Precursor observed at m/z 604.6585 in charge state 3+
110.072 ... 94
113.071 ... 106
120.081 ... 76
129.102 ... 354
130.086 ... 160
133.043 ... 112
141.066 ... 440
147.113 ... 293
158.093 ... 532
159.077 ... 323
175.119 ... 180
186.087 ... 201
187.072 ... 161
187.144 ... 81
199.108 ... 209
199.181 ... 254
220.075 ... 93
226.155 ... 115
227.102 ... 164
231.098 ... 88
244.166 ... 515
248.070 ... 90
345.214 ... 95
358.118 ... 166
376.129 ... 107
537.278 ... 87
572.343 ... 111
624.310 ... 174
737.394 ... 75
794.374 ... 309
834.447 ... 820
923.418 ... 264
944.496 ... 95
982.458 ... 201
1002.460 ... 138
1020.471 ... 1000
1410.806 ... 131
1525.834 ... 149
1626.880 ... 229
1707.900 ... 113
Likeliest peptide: NATDNSRPAVTIINTPK [0.90]
Molecular formula: C76H130N24O27
Precursor error: -0.0 ppm
Bond coverage: 7 of 16
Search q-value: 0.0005
From protein: Nuclear pore complex protein Nup214 (LOC118264359, A0A9R0E7Z1)
Neutral mass: 1810.954 Da
Stretches of unproven order: N1-A2, N5-I12, I13-N14
Annotated peaks:
129.102,y1-H2O
130.086,y1-NH3
147.113,y1
158.093,a2
186.087,b2
226.155,y2-H2O
244.166,y2
345.214,y3
572.343,y5
1410.806,y13
1525.834,y14
1626.880,y15

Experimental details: The study covers Spodoptera frugiperda and Trichoplusia ni. Recorded for this sample: strain: Sf21; material: cells; extract: tryptic peptides, high pH reversed-phase prefractionated; method: MaxQuant Andromeda peak list, HCD FTMS. For digestion, trypsin was used. Fragment m/z values are singly charged equivalents where a charge could be assigned, and as recorded otherwise.